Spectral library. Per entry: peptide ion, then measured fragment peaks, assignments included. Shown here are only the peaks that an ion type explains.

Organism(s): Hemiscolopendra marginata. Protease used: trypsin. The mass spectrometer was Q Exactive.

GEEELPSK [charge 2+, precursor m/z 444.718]
70.066, 659 <imm(P)>
84.045, 189 <imm(E-18)>
84.081, 782 <imm(K-17)>
86.097, 559 <imm(L/I)>
102.055, 320 <imm(E)>
129.102, 763 <y1-18>
130.086, 90 <y1-17>
147.113, 324 <y1>
159.076, 839 <a2>
187.070, 404 <b2>
234.144, 192 <y2>
313.187, 64 <y3-18>
331.196, 999 <y3>
702.363, 108 <y6>
Assignment confidence: high, 99%

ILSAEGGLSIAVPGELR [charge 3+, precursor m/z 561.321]
155.081, 35 <int(PG)>
175.118, 185 <y1>
199.181, 246 <a2>
227.174, 133 <b2>
284.124, 48 <int(PGE)>
288.202, 234 <y2>
314.210, 36 <b3>
474.264, 111 <y4>
554.289, 37 <y5-17>
571.319, 999 <b6>
670.379, 64 <y6>
741.418, 234 <b8>
810.433, 57 <b9-18>
811.435, 60 <b9-18 iso1>
Assignment confidence: high, 99%

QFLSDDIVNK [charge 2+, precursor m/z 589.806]
84.045, 95 <imm(Q-17)>
84.081, 138 <imm(K-17)>
86.097, 999 <imm(L/I)>
101.072, 56 <a1>
120.081, 91 <imm(F)>
129.102, 230 <y1-18>
130.086, 68 <y1-17>
147.112, 107 <y1>
244.128, 67 <y2-17>
248.139, 141 <a2>
258.124, 76 <b2-18>
261.155, 233 <y2>
276.132, 35 <b2>
318.092, 40 <int(SDD)>
360.223, 115 <y3>
371.207, 31 <b3-18>
372.187, 25 <b3-17>
389.222, 24 <b3>
431.174, 64 <int(LSDD)>
473.304, 33 <y4>
688.291, 78 <b6-18>
703.362, 32 <y6>
790.386, 155 <y7>
903.470, 81 <y8>
Assignment confidence: high, 99%